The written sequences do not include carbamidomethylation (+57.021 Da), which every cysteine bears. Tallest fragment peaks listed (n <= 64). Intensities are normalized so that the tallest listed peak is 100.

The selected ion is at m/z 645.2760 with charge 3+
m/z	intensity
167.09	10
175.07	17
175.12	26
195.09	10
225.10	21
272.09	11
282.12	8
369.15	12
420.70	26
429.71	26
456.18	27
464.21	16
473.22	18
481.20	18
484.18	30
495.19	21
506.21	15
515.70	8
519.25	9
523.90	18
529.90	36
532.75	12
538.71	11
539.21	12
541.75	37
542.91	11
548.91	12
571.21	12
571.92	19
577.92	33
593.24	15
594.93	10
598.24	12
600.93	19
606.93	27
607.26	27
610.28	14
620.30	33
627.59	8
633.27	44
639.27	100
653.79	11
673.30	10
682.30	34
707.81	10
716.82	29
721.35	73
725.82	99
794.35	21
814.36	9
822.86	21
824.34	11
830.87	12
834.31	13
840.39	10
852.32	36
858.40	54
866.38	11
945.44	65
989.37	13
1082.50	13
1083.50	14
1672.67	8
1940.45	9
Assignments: 175.12 [y1], 519.25 [y4], 620.30 [y5], 721.35 [y6], 858.40 [y7], 429.71 [y7^2+], 945.44 [y8], 473.22 [y8^2+], 1082.50 [y9], 541.75 [y9^2+], 610.28 [y10^2+], 653.79 [y11^2+], 682.30 [y12^2+], 725.82 [y13^2+], 794.35 [y14^2+], 822.86 [y15^2+], 548.91 [y15^3+], 866.38 [y16^2+], 577.92 [y16^3+], 606.93 [y17^3+], 484.18 [b5], 571.21 [b6], 852.32 [b9], 989.37 [b10], 495.19 [b10^2+], 538.71 [b11^2+], 840.39 [y7-H2O], 420.70 [y7-H2O^2+], 464.21 [y8-H2O^2+], 532.75 [y9-H2O^2+], 673.30 [y12-H2O^2+], 716.82 [y13-H2O^2+], 814.36 [y15-NH3^2+], 272.09 [b3-H2O], 834.31 [b9-H2O], 598.24 [b12-H2O^2+], 175.07 [a2], 456.18 [a5], 639.27 [precursor-H2O^3+], 167.09 [GH-CO internal], 195.09 [GH internal], 225.10 [HS internal], 282.12 [SGH internal], 369.15 [SSGH internal], 539.21 [b11^2+ 13C], 1083.50 [y9 13C]
Peptide matches:
1) DSSGHSGSHHSHTTSQER (confidence 99%)
Modifications: none | Chemical formula: C74H112N30O32 | Precursor mass error: +0.1 ppm | Explained intensity: 79% | Bond coverage: 15 of 17 | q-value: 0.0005 | Protein: Filaggrin (FLG, P20930) | Taxon: Homo sapiens | Observed mass: 1932.806 Da | Cleavage: one end was not made by the enzyme | Order not shown by the fragments: S15-E17

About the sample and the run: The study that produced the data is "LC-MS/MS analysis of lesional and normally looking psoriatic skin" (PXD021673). The sample under study is from Homo sapiens. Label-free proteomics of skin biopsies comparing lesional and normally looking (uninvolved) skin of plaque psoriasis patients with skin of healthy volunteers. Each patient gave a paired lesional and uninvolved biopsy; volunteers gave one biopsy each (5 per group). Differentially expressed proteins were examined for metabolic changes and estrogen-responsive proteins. The sample: material: healthy skin; clinical group: healthy volunteer. Enzyme used for proteolysis: trypsin. Note that the data were acquired on Q Exactive with HCD fragmentation.